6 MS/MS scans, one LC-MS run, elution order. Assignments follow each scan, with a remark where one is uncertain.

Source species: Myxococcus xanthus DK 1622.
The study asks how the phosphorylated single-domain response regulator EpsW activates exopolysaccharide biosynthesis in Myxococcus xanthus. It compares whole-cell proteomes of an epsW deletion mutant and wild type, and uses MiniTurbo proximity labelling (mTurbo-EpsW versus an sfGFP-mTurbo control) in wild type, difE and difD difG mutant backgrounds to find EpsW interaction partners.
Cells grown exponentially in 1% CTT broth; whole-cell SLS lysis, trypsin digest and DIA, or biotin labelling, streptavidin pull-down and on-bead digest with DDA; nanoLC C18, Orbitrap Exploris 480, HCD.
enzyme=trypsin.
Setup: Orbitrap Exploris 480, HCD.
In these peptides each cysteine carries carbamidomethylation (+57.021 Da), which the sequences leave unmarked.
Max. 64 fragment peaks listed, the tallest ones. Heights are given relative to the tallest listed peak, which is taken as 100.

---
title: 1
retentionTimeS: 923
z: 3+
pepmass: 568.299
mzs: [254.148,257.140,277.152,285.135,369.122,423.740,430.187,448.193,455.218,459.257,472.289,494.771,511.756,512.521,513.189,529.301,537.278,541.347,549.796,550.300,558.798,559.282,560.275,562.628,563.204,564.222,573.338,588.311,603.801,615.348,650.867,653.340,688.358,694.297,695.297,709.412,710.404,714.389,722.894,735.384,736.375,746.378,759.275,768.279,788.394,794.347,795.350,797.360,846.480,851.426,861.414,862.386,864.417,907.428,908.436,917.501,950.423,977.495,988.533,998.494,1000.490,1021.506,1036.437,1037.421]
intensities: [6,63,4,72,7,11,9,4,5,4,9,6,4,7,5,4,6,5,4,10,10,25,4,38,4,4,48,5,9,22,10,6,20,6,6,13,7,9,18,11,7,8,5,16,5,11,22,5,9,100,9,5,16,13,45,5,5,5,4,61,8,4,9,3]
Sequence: ALCEGLAAAHAAGVVHR 40%
Ion assignments: 423.740 [y8^2+], 459.257 [y9^2+], 494.771 [y10^2+], 550.300 [y5-NH3], 562.628 [prec-NH3^3+], 615.348 [y13^2+], 709.412 [y7], 846.480 [y8], 917.501 [y9], 988.533 [y10]

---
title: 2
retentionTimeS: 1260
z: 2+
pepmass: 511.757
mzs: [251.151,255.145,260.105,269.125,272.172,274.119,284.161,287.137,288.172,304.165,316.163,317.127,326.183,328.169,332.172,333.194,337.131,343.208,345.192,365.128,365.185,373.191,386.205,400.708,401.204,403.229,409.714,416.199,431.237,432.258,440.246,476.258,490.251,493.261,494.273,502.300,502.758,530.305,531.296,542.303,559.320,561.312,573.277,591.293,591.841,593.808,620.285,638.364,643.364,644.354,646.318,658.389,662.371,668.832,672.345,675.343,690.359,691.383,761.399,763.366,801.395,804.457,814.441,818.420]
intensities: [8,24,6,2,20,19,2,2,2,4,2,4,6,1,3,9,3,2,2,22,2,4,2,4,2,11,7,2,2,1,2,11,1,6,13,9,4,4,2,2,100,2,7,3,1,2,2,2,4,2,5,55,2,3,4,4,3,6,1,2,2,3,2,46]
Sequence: GFCVGVVER 99%
Ion assignments: 260.105 [int CV], 287.137 [y2-NH3], 304.165 [y2], 317.127 [int CVG], 337.131 [a3], 365.128 [b3], 386.205 [y3-NH3], 400.708 [y7-H2O^2+], 401.204 [y7-NH3^2+], 403.229 [y3], 409.714 [y7^2+], 416.199 [int CVGV], 502.300 [y4], 502.758 [prec-H2O^2+], 559.320 [y5], 620.285 [b6], 658.389 [y6], 801.395 [y7-NH3], 818.420 [y7]

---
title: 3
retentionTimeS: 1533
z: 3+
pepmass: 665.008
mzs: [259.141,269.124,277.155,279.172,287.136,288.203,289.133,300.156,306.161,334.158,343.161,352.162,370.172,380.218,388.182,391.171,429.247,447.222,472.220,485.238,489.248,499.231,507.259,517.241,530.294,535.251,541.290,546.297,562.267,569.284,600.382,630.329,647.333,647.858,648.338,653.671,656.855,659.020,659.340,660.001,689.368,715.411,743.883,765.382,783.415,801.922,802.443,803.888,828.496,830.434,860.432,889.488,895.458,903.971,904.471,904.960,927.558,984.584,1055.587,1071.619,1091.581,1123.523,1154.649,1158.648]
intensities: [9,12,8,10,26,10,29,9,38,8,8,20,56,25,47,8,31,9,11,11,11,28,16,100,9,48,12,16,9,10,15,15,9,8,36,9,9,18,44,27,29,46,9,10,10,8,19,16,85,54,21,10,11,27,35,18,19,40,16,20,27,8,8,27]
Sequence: WFGVQFHPEVVHTPQGK 99%
Ion assignments: 306.161 [a2], 334.158 [b2], 391.171 [b3], 429.247 [y4], 489.248 [y9-NH3^2+], 530.294 [y5], 546.297 [y10^2+], 659.340 [prec-NH3^3+], 743.883 [y13-NH3^2+], 765.382 [b6], 801.922 [y14^2+], 830.434 [y15^2+], 895.458 [b15^2+], 903.971 [y16^2+], 904.471 [y16^2+ iso1], 1091.581 [y10]

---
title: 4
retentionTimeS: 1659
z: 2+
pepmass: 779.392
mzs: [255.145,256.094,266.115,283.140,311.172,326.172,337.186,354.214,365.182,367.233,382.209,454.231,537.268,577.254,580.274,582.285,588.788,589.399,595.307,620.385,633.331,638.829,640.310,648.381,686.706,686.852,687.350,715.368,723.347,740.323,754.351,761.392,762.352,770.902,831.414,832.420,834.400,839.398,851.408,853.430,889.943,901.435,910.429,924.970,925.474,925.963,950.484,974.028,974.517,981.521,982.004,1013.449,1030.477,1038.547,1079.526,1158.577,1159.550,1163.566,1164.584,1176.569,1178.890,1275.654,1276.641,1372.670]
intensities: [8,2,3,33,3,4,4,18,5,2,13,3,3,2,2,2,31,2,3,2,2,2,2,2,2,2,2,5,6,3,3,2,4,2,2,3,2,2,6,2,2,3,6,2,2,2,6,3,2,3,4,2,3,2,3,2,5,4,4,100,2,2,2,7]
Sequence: ANPVPEVQWNFEK 99%
Ion assignments: 255.145 [a3], 266.115 [b3-NH3], 283.140 [b3], 311.172 [int NPV], 326.172 [int VPE], 354.214 [a4], 365.182 [b4-NH3], 382.209 [b4], 454.231 [int PEVQ], 537.268 [y4], 580.274 [y9-NH3^2+], 588.788 [y9^2+], 640.310 [int PEVQW], 686.852 [y11^2+], 687.350 [y11^2+ iso1], 723.347 [y5], 754.351 [int PEVQWN], 851.408 [y6], 950.484 [y7], 1079.526 [y8], 1159.550 [y9-NH3], 1176.569 [y9], 1275.654 [y10]

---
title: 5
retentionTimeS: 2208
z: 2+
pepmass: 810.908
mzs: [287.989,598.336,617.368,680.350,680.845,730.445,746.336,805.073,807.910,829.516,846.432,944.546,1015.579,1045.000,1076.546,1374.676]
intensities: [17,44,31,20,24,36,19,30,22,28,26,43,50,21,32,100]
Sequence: FVDDEADVLDILTR 90%
Ion assignments: 617.368 [y5], 730.445 [y6], 829.516 [y7], 944.546 [y8], 1015.579 [y9], 1374.676 [y12]

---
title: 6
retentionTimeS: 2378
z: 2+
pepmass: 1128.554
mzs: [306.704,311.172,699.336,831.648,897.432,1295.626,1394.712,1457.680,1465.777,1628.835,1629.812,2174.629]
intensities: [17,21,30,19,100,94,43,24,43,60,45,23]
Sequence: TSEPNVYAVGDIIPTPMLAHM 90%
Ion assignments: 311.172 [int PNV], 699.336 [y6], 897.432 [y8], 1295.626 [y12], 1394.712 [y13], 1465.777 [y14], 1628.835 [y15]